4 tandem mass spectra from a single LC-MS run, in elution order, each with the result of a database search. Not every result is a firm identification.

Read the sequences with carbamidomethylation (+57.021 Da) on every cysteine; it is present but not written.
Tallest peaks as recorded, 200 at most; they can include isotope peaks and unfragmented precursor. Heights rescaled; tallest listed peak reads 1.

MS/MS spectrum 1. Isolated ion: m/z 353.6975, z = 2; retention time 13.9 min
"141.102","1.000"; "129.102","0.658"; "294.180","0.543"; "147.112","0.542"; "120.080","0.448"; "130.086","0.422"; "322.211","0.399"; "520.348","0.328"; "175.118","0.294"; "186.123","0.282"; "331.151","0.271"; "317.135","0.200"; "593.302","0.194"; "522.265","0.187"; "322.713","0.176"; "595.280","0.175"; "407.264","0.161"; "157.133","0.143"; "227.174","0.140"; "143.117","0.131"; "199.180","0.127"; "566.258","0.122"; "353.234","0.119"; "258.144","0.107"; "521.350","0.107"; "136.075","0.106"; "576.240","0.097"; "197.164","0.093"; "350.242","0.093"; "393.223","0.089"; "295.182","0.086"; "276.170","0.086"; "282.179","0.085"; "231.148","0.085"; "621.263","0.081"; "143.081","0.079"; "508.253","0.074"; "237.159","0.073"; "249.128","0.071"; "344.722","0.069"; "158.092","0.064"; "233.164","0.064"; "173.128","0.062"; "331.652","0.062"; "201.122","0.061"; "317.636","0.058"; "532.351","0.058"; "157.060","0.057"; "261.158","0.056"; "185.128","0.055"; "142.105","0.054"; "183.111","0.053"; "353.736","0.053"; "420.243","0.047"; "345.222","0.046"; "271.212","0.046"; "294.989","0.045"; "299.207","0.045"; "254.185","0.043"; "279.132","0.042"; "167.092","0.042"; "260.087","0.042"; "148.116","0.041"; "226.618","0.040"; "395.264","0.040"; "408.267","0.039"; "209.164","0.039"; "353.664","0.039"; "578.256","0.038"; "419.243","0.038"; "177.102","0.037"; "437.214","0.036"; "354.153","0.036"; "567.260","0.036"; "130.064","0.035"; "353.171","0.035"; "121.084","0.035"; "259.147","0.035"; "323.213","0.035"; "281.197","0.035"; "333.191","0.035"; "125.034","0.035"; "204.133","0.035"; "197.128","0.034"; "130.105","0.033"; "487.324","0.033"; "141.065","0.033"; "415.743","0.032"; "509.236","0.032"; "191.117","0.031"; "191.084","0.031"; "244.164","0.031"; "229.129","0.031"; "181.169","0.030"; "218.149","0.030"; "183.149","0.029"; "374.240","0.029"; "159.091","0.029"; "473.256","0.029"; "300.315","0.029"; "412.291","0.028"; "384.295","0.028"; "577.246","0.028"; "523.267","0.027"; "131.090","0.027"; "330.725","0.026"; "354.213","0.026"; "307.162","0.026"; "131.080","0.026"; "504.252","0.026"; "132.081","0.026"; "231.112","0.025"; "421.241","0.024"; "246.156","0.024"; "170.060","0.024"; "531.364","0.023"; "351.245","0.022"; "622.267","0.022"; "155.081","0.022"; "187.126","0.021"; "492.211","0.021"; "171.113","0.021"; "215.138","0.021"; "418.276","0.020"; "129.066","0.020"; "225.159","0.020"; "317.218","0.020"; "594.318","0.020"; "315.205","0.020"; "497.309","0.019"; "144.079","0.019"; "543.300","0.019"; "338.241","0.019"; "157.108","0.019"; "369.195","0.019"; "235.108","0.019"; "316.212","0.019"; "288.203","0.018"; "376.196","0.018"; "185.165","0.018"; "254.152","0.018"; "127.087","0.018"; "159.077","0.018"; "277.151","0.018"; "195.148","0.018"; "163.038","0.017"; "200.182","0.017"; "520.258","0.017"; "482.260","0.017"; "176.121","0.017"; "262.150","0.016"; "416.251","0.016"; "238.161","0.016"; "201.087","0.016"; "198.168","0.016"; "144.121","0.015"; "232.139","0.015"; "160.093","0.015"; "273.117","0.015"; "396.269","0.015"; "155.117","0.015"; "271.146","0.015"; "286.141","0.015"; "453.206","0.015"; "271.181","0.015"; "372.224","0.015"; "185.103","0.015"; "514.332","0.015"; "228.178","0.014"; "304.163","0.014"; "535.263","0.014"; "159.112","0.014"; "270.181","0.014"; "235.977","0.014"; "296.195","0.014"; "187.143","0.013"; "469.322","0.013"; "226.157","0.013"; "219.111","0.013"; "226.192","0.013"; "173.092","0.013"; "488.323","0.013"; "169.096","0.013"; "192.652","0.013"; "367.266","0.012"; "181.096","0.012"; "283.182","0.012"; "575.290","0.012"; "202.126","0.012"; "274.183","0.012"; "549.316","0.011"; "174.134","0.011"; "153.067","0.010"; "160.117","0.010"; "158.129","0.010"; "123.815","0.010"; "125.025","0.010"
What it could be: no confident match

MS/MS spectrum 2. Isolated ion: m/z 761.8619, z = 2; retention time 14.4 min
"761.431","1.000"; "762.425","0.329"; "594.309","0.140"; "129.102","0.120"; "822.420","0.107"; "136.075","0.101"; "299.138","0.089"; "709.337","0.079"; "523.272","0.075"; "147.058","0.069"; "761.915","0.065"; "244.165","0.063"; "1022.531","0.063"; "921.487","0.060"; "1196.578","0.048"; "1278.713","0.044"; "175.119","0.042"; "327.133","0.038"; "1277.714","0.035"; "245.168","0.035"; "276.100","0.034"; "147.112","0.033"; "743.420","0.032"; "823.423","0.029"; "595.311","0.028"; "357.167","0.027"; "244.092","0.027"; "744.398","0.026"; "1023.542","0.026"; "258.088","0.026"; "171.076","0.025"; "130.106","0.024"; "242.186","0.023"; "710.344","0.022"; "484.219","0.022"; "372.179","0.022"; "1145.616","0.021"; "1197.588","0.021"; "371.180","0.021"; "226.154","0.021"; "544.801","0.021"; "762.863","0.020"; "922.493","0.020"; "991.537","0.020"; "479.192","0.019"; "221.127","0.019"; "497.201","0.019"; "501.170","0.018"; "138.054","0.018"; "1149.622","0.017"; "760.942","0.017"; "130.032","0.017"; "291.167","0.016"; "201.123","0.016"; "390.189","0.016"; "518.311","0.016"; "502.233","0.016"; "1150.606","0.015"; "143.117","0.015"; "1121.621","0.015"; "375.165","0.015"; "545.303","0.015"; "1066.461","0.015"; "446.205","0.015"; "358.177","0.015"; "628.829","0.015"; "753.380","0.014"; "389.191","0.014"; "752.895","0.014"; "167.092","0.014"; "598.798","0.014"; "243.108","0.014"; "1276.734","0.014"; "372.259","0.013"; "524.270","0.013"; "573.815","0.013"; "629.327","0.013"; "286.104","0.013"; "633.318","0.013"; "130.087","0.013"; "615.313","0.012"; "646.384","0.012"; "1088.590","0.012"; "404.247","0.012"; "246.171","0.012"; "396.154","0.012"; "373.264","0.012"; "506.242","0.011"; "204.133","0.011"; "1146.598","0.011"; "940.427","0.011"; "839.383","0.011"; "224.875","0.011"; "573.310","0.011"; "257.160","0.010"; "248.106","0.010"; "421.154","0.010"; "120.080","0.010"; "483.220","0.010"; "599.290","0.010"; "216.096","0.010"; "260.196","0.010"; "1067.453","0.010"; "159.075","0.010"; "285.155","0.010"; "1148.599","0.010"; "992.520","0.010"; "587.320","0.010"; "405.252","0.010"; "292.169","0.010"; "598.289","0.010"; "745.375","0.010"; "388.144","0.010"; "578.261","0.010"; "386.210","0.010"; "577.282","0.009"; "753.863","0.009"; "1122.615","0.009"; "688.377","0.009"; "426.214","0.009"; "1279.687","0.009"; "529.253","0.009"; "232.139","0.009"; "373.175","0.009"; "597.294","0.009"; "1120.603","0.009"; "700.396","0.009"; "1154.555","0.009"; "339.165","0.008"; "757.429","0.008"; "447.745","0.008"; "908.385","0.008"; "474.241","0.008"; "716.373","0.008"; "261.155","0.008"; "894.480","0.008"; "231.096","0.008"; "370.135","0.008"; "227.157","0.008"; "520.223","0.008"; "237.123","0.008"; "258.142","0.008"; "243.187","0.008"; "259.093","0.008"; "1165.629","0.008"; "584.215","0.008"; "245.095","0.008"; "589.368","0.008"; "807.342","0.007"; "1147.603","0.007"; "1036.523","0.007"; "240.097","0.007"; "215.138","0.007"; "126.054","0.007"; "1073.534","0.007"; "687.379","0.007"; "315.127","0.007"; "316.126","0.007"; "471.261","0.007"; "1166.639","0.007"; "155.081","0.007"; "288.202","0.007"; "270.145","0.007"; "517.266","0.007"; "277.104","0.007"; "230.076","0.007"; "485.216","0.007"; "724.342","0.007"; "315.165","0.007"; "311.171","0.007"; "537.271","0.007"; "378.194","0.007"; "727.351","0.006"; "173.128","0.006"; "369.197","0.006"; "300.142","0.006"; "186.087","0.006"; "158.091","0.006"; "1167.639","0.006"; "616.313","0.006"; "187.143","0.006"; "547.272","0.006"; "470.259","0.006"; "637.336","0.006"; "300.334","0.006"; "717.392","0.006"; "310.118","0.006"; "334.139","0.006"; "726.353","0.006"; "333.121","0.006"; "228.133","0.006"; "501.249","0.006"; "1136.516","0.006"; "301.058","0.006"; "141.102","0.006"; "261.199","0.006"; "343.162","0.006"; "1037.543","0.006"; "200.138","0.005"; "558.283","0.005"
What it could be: not identified

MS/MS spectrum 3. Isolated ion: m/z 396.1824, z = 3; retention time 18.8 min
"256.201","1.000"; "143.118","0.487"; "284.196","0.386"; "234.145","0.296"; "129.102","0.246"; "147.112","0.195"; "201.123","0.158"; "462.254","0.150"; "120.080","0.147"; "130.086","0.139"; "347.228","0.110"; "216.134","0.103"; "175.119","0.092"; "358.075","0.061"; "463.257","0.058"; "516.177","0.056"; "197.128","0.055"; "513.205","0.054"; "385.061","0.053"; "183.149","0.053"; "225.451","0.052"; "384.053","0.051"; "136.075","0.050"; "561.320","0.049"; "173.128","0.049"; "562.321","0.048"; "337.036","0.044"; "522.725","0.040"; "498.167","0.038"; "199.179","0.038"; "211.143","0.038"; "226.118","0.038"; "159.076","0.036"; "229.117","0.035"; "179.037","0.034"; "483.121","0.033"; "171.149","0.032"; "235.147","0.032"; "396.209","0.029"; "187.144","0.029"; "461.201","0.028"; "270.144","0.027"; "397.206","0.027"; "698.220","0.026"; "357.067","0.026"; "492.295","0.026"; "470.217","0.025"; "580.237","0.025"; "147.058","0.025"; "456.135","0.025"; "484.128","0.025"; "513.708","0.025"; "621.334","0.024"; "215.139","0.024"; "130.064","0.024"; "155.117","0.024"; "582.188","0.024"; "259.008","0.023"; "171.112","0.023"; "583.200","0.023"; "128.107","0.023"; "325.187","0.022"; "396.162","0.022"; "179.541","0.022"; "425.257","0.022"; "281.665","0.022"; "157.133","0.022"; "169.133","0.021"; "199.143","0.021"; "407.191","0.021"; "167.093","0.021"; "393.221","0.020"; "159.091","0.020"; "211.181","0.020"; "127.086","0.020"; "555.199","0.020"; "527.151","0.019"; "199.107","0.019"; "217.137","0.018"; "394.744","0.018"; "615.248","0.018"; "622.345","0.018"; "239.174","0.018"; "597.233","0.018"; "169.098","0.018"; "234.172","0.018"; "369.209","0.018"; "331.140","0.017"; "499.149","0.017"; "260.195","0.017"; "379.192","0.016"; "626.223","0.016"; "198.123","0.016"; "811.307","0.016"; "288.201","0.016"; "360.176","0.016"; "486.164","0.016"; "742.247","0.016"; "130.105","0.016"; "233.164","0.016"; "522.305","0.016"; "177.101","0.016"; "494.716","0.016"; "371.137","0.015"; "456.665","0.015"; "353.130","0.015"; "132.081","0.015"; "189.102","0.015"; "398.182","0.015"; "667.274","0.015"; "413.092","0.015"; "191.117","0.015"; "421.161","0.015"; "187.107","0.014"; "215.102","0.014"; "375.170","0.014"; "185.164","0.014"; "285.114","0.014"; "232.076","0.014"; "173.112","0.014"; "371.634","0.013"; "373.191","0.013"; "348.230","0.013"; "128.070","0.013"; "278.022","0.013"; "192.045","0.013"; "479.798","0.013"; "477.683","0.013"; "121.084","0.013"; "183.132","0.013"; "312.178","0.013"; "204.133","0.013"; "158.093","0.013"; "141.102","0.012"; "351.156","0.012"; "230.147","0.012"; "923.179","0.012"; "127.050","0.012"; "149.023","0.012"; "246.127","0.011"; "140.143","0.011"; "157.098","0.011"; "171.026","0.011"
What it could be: unassigned

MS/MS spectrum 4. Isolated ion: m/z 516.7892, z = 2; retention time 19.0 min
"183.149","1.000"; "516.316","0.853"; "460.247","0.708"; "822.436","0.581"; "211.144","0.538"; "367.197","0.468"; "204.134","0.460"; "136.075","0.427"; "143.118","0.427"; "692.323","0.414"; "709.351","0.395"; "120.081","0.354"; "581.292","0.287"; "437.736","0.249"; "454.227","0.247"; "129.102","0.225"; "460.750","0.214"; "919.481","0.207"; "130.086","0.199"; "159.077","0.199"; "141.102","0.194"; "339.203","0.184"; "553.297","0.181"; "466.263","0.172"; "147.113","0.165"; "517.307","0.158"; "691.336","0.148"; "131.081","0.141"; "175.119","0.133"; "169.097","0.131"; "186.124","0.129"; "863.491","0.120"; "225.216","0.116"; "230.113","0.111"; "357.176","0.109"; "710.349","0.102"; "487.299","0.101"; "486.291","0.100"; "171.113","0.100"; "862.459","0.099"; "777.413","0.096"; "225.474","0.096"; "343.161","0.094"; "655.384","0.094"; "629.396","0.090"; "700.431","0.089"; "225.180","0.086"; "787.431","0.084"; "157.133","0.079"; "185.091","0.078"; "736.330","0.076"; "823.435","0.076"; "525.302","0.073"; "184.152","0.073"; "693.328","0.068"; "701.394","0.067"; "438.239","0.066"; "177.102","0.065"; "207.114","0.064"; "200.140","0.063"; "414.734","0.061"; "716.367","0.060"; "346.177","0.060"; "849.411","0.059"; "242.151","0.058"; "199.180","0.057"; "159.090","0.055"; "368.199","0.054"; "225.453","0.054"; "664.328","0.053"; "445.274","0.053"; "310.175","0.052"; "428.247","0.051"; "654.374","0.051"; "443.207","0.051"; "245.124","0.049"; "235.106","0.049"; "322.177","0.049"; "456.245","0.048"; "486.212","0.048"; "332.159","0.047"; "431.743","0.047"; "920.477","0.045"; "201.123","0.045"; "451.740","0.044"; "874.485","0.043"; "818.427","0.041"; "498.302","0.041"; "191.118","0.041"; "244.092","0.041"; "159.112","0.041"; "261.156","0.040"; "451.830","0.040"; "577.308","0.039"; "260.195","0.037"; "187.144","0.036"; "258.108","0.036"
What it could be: none found

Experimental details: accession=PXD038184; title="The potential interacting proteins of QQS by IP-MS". The sample comes from Arabidopsis thaliana. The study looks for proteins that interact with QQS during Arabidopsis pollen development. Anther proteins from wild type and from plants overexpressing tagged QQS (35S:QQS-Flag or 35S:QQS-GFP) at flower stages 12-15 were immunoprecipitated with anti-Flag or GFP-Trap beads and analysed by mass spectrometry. Protease for the digest: trypsin. The peptide ions were fragmented by HCD; the mass spectrometer was LTQ.